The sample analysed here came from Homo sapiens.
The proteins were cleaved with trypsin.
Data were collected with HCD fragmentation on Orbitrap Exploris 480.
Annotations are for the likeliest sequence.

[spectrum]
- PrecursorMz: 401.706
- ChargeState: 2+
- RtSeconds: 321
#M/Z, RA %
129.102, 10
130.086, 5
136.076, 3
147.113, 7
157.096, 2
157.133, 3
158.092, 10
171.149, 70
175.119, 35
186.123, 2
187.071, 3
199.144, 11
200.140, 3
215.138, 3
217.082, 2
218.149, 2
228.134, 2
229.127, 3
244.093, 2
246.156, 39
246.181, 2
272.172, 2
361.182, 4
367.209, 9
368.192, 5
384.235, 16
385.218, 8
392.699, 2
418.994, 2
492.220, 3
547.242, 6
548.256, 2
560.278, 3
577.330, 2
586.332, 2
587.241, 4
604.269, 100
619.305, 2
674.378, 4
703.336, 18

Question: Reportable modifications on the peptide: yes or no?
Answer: None to report.

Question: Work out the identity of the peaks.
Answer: y1 175.119, y2 246.156, y3 361.182, y5 547.242, y6 604.269, y7 703.336, b2 199.144, y1-NH3 158.092, y2-NH3 229.127, y6-NH3 587.241, a2 171.149, precursor-H2O(2+) 392.699, VG-CO internal 129.102, VG internal 157.096, GE internal 187.071, GGE internal 244.093

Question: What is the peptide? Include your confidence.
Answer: VVGGEDAR - near certain

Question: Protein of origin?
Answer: Chymotrypsin-C (CTRC, Q99895), residues 30 to 37.

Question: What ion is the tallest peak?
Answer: mz=604.269; ion=y6; description=the last 6 residues (GGEDAR), charge 1+

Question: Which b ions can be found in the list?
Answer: b2.

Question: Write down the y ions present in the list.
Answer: y1, y2, y3, y5, y6 and y7.